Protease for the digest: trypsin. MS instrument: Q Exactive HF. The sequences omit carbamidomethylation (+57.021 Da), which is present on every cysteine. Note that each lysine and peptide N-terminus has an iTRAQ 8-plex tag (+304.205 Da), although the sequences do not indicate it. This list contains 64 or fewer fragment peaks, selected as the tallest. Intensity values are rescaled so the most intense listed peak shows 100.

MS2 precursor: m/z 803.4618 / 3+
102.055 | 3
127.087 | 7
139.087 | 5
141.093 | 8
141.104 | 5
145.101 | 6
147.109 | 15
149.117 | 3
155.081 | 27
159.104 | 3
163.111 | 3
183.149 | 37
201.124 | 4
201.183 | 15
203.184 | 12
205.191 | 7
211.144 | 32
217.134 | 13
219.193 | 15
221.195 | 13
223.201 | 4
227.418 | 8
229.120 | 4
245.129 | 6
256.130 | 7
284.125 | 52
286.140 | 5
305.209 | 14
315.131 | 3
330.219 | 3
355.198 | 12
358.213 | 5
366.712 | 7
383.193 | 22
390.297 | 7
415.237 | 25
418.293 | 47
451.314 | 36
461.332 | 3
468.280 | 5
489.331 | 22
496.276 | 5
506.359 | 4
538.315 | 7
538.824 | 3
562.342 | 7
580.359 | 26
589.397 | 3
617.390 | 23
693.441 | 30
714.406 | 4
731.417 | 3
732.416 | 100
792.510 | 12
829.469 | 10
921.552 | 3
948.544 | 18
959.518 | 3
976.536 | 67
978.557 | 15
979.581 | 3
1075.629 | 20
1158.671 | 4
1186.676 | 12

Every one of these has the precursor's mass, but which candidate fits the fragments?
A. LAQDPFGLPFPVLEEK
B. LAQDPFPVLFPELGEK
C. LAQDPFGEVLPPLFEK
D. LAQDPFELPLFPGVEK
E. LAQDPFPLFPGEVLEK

Option: E; peptide: LAQDPFPLFPGEVLEK.

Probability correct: 0.99
Peak labels: 102.055 immonium E | 127.087 internal-PG-28 | 155.081 internal-PG | 183.149 internal-PL-28 | 201.124 internal-EV-28 | 211.144 internal-PL | 217.134 internal-PF-28 | 229.120 internal-EV | 245.129 internal-PF | 284.125 internal-PGE | 286.140 internal-GEV | 305.209 intact tag | 315.131 internal-AQD | 358.213 internal-FPL | 383.193 internal-PGEV | 390.297 a1 | 418.293 b1 | 451.314 y1 | 461.332 a2 | 489.331 b2 | 496.276 internal-PGEVL | 538.315 y7^2+ | 580.359 y2 | 589.397 a3 | 617.390 b3 | 693.441 y3 | 714.406 b4-18 | 732.416 b4 | 792.510 y4 | 829.469 b5 | 921.552 y5 | 948.544 a6 | 959.518 b6-17 | 976.536 b6 | 1075.629 y7 | 1158.671 a8 | 1186.676 b8